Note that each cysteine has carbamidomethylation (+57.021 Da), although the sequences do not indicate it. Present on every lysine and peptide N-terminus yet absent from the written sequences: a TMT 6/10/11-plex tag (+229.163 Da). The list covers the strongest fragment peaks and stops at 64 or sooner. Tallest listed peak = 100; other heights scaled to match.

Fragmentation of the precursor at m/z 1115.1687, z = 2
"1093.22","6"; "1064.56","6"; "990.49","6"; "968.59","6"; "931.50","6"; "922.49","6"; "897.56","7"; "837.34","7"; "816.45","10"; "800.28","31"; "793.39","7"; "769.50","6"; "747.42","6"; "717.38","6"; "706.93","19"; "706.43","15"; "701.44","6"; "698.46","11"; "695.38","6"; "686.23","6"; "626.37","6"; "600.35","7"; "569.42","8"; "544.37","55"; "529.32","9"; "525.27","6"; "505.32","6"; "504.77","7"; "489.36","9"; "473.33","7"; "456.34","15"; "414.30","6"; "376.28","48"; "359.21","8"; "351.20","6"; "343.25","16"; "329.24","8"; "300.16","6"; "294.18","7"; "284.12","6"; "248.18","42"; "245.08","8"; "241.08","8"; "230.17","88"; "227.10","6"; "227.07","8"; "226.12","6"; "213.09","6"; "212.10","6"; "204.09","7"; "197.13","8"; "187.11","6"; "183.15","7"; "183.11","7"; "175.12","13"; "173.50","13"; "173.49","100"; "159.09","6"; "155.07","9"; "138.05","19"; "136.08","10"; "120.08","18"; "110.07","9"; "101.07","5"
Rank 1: LLLEAQAATGFLLDPAK
Estimated probability: 0.99
PTMs: only the fixed ones
Theoretical neutral mass: 2228.3186 Da
Share of listed intensity explained: 34%
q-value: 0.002
Measured neutral mass: 2228.323 Da
What each peak is:
"1093.22","6" ?; "1064.56","6" ?; "990.49","6" ?; "968.59","6" b7; "931.50","6" ?; "922.49","6" ?; "897.56","7" b6; "837.34","7" ?; "816.45","10" ?; "800.28","31" ?; "793.39","7" ?; "769.50","6" b5; "747.42","6" ?; "717.38","6" ?; "706.93","19" ?; "706.43","15" ?; "701.44","6" ?; "698.46","11" b4; "695.38","6" ?; "686.23","6" ?; "626.37","6" ?; "600.35","7" ?; "569.42","8" b3; "544.37","55" y3; "529.32","9" ?; "525.27","6" ?; "505.32","6" ?; "504.77","7" ?; "489.36","9" ?; "473.33","7" ?; "456.34","15" b2; "414.30","6" ?; "376.28","48" y1; "359.21","8" ?; "351.20","6" ?; "343.25","16" b1; "329.24","8" ?; "300.16","6" ?; "294.18","7" ?; "284.12","6" int. DPA; "248.18","42" ?; "245.08","8" ?; "241.08","8" ?; "230.17","88" tag ion; "227.10","6" ?; "227.07","8" ?; "226.12","6" ?; "213.09","6" ?; "212.10","6" ?; "204.09","7" ?; "197.13","8" ?; "187.11","6" ?; "183.15","7" ?; "183.11","7" ?; "175.12","13" ?; "173.50","13" ?; "173.49","100" ?; "159.09","6" ?; "155.07","9" ?; "138.05","19" ?; "136.08","10" ?; "120.08","18" immonium F; "110.07","9" ?; "101.07","5" immonium Q

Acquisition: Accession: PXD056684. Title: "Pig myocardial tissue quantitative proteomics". Sample: Sus scrofa domesticus. Recorded for this sample: strain: Large White; material: myocardial tissue. Protein digestion was performed with trypsin. Acquisition: HCD on Orbitrap Fusion.